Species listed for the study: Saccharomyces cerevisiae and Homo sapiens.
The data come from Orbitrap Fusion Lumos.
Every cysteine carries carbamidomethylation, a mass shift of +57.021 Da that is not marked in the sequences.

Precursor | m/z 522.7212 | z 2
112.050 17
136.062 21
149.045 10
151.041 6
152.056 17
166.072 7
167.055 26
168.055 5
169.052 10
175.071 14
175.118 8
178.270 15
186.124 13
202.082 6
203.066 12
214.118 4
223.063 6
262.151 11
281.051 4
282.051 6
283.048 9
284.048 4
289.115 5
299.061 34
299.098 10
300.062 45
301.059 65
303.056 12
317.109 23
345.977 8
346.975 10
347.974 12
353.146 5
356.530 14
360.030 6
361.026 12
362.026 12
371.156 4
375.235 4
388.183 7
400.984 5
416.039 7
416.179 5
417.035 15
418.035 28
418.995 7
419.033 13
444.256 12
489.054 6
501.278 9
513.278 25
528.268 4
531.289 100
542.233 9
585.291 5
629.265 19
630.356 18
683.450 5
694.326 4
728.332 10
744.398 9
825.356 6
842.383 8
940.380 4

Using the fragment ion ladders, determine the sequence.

The precursor, m/z 522.7212 with charge state 2+, has neutral mass 1043.428 Da.

Series: y; read from: C-terminus; start: water plus a proton (19.018):
y1 175.118: +156.100 = R
y2 262.151: +87.033 = S
y3 375.235: +113.084 = L/I
y4 542.233: +166.998 = S(+79.97)
y5 629.265: +87.032 = S
y6 728.332: +99.067 = V
y7 842.383: +114.051 = N
MH+ exceeds the last y ion by 202.05, corresponding to maybe D + S; order not shown

Take a proton (1.007) as the start and read the b series from the N-terminus:
b2 203.066: +202.059 = maybe A + M, or D + S; order not shown
b3 317.109: +114.043 = N
b4 416.179: +99.070 = V

Combined: (202.059 Da)NVSS(+79.97)LSR. These steps give only the mass of each gap. Each L may be isoleucine.

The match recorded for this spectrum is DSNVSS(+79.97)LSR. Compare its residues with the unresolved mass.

202.059: DS, 202.059 by calculation
The peptide's calculated mass is 1043.428 Da.

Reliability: 95%
Labelled peaks: 531.289: y5-98, 317.109: b3, 629.265: y5, 630.356: y6-98, 175.071: a2, 203.066: b2, 444.256: y4-98, 262.151: y2, 299.098: b3-18, 728.332: y6, 542.233: y4, 744.398: y7-98, 842.383: y7, 175.118: y1, 388.183: a4, 825.356: y7-17, 416.179: b4, 289.115: a3, 375.235: y3